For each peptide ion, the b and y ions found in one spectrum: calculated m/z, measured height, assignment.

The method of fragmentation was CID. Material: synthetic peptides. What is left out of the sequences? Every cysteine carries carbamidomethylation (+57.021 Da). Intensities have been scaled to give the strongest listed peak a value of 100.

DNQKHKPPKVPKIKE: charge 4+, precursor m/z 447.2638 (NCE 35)
148.060 <6> y1+
195.123 <2> y3++
230.077 <4> b2+
243.619 <3> b4++
259.171 <2> y4++
276.155 <6> y2+
307.697 <45> y5++
312.148 <3> b5++
315.835 <3> b8+++
345.890 <34> y9+++
357.231 <18> y6++
358.136 <14> b3+
376.196 <48> b6++
388.589 <8> y10+++
389.239 <18> y3+
391.556 <68> b10+++
421.279 <7> y7++
423.907 <6> b11+++
424.722 <8> b7++
434.275 <49> y11+++
466.605 <1> b12+++
469.805 <12> y8++
473.249 <2> b8++
476.973 <7> y12+++
486.231 <4> b4+
504.300 <5> b13+++
517.334 <8> y4+
518.332 <100> y9++
519.659 <86> y13+++
537.296 <32> b9++
546.998 <44> b14+++
557.674 <7> y14+++
582.379 <6> y10++
586.830 <21> b10++
614.387 <48> y5+
623.290 <2> b5+
650.909 <3> y11++
699.404 <2> b12++
713.456 <4> y6+
714.956 <2> y12++
751.385 <8> b6+
755.946 <5> b13++

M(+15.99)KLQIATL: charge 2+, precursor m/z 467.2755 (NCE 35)
233.150 <46> y2+
276.138 <5> b2+
304.187 <14> y3+
351.204 <5> b6++
389.222 <5> b3+
393.758 <24> y7++
401.728 <100> b7++
417.271 <11> y4+
517.280 <14> b4+
545.329 <3> y5+
630.364 <35> b5+
658.413 <5> y6+
701.401 <68> b6+
802.449 <24> b7+

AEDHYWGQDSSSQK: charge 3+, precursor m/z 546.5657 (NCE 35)
201.087 <5> b2+
227.090 <1> b4++
268.637 <2> y5++
275.171 <1> y2+
308.622 <1> b5++
316.114 <1> b3+
326.151 <4> y6++
362.203 <10> y3+
390.180 <11> y7++
401.661 <26> b6++
418.691 <10> y8++
430.172 <15> b7++
449.235 <26> y4+
453.173 <4> b4+
494.201 <47> b8++
511.731 <8> y9++
536.267 <44> y5+
593.262 <3> y10++
595.231 <16> b10++
616.236 <12> b5+
638.747 <3> b11++
651.294 <100> y6+
661.792 <2> y11++
682.263 <4> b12++
719.305 <29> y12++
746.292 <8> b13++
779.353 <8> y7+
783.826 <3> y13++
802.315 <35> b6+
836.374 <11> y8+
859.337 <17> b7+
987.396 <7> b8+
1102.422 <1> b9+

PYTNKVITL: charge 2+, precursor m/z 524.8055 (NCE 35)
233.150 <63> y2+
261.123 <31> b2+
344.224 <6> y6++
346.234 <6> y3+
352.192 <37> b6++
362.171 <6> b3+
394.747 <100> y7++
408.734 <12> b7++
445.302 <33> y4+
459.258 <63> b8++
476.214 <8> b4+
573.397 <4> y5+
604.309 <6> b5+
687.440 <8> y6+
703.377 <16> b6+
788.488 <59> y7+
816.461 <53> b7+
917.509 <12> b8+
951.551 <8> y8+

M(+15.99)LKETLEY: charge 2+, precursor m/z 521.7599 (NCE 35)
182.081 <39> y1+
261.127 <3> b2+
311.124 <10> y2+
366.702 <3> b6++
389.222 <2> b3+
424.208 <1> y3+
431.223 <57> b7++
619.312 <4> b5+
654.298 <2> y5+
732.396 <38> b6+
782.393 <5> y6+
861.439 <100> b7+

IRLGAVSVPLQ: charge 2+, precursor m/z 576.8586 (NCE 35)
260.160 <2> y2+
270.192 <1> b2+
357.213 <62> y3+
440.298 <1> b4+
447.282 <4> b9++
456.282 <5> y4+
503.824 <12> b10++
511.335 <5> b5+
520.317 <4> y10++
543.314 <6> y5+
610.404 <8> b6+
642.382 <2> y6+
697.436 <4> b7+
713.419 <3> y7+
796.504 <100> b8+
883.525 <2> y9+
893.557 <2> b9+
1006.641 <26> b10+

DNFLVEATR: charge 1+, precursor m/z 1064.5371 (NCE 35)
347.204 <5> y3+
377.146 <4> b3+
476.246 <1> y4+
490.230 <3> b4+
575.315 <1> y5+
589.298 <2> b5+
688.399 <2> y6+
835.467 <4> y7+
949.510 <100> y8+

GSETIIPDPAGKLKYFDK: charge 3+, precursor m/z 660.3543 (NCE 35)
375.151 <3> b4+
407.229 <2> y6++
471.276 <3> y7++
488.235 <7> b5+
572.271 <2> y4+
583.832 <23> y10++
601.319 <7> b6+
640.348 <2> b13++
641.346 <14> y11++
689.872 <68> y12++
700.366 <1> y5+
746.414 <100> y13++
785.927 <2> b15++
802.956 <34> y14++
813.451 <4> y6+
853.480 <30> y15++
916.975 <2> b17++
918.001 <8> y16++
941.545 <1> y7+
1166.657 <1> y10+

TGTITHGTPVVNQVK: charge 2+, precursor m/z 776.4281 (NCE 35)
260.124 <3> b3+
373.208 <1> b4+
374.240 <3> y3+
471.274 <6> y9++
474.256 <4> b5+
488.283 <19> y4+
532.790 <3> b11++
539.804 <16> y10++
587.351 <14> y5+
589.812 <6> b12++
590.328 <25> y11++
611.315 <26> b6+
646.870 <9> y12++
653.841 <17> b13++
668.336 <13> b7+
686.420 <3> y6+
697.394 <12> y13++
703.375 <10> b14++
725.904 <9> y14++
769.384 <25> b8+
783.472 <38> y7+
884.520 <20> y8+
941.541 <100> y9+
965.505 <20> b10+
1064.573 <33> b11+
1078.600 <54> y10+
1178.616 <7> b12+
1179.648 <30> y11+
1306.675 <10> b13+
1405.743 <12> b14+

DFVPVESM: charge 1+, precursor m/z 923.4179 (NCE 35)
362.171 <1> b3+
366.133 <2> y3+
459.224 <2> b4+
558.292 <5> b5+
562.254 <100> y5+
661.323 <6> y6+
687.335 <18> b6+
774.367 <17> b7+

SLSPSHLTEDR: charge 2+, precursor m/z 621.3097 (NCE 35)
175.119 <1> y1+
201.123 <5> b2+
288.155 <6> b3+
290.146 <15> y2+
385.693 <13> y6++
419.188 <7> y3+
429.209 <8> y7++
472.240 <1> b5+
476.740 <1> b9++
477.736 <98> y8++
520.236 <22> y4+
521.252 <100> y9++
577.794 <4> y10++
609.299 <5> b6+
633.320 <15> y5+
722.383 <8> b7+
770.379 <13> y6+
823.431 <2> b8+
857.411 <10> y7+
952.473 <15> b9+
954.464 <46> y8+
1041.496 <17> y9+
1067.500 <11> b10+

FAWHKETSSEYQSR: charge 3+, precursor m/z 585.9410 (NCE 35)
219.113 <7> b2+
262.151 <5> y2+
277.140 <2> y4++
385.177 <2> y6++
390.210 <12> y3+
400.198 <2> b6++
405.192 <3> b3+
450.722 <14> b7++
479.217 <2> y8++
494.238 <12> b8++
537.754 <7> b9++
542.251 <6> b4+
543.739 <2> y9++
553.273 <37> y4+
602.275 <6> b10++
607.786 <20> y10++
670.346 <4> b5+
676.315 <54> y11++
682.315 <17> y5+
683.807 <8> b11++
747.836 <4> b12++
769.348 <100> y6+
791.352 <1> b13++
799.389 <4> b6+
804.874 <14> y13++
856.380 <12> y7+
900.436 <3> b7+
957.427 <5> y8+
987.468 <2> b8+
1086.470 <5> y9+
1214.565 <3> y10+

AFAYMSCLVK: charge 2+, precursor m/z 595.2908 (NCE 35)
219.113 <31> b2+
246.181 <6> y2+
290.150 <32> b3+
359.265 <5> y3+
450.720 <2> y7++
453.213 <19> b4+
486.238 <20> y8++
519.296 <17> y4+
559.772 <11> y9++
584.254 <29> b5+
606.328 <44> y5+
671.286 <9> b6+
737.368 <65> y6+
831.316 <3> b7+
900.432 <70> y7+
944.400 <11> b8+
971.469 <100> y8+
1043.469 <65> b9+

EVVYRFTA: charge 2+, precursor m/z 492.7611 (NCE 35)
191.103 <21> y2+
229.118 <23> b2+
328.187 <7> b3+
329.171 <5> y5++
338.171 <21> y3+
378.706 <56> y6++
448.237 <23> b7++
647.351 <2> b5+
657.336 <100> y5+
756.404 <58> y6+
794.420 <5> b6+